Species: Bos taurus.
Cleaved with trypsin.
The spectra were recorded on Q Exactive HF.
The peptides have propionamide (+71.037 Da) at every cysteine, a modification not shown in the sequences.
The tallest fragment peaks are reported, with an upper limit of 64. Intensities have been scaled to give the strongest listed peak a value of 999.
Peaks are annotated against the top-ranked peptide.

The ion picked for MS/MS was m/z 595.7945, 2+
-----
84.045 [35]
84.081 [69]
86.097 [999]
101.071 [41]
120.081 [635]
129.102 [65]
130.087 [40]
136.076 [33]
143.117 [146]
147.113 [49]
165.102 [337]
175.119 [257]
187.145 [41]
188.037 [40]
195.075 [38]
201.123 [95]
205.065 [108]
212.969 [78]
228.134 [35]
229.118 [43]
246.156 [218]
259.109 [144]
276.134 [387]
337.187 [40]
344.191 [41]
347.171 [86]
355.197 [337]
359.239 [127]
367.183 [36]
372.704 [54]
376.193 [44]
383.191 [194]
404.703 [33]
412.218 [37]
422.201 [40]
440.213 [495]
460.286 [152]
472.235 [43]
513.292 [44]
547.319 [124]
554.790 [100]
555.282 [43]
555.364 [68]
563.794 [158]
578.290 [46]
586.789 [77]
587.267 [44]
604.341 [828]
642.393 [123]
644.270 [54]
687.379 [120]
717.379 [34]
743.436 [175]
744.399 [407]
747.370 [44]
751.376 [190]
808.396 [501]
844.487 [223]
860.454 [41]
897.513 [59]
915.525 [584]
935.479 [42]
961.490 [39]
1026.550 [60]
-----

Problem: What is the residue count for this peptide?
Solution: Length: 12 residues.

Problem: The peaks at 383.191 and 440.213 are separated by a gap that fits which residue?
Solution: Taking the difference yields 57.022, in agreement with glycine (G), residue mass 57.021.

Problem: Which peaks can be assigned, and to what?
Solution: 84.045 a1 | 86.097 imm(L/I) | 101.071 imm(Q) | 175.119 y1 | 195.075 b2-H2O | 205.065 int GM(ox) | 228.134 int GLG | 246.156 y2 | 344.191 y7-CH4SO++ | 355.197 a4 | 359.239 y3 | 367.183 y7-H2O++ | 372.704 y8-CH4SO++ | 376.193 y7++ | 383.191 b4 | 404.703 y8++ | 412.218 a5 | 422.201 b5-H2O | 440.213 b5 | 460.286 y4 | 547.319 y5 | 563.794 p-CH4SO++ | 586.789 p-H2O++ | 604.341 y6 | 644.270 b7 | 687.379 y7-CH4SO | 744.399 y8-CH4SO | 751.376 y7 | 808.396 y8

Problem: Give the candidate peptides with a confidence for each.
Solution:
1) (pyro)-QTGLGM(ox)GSTLAR: 99%
Probable second peptide in the scan: FQATTSGPLIR [z=2] - 276.134 b2 | 347.171 b3 | 555.364 y5 | 642.393 y6 | 743.436 y7 | 844.487 y8 | 915.525 y9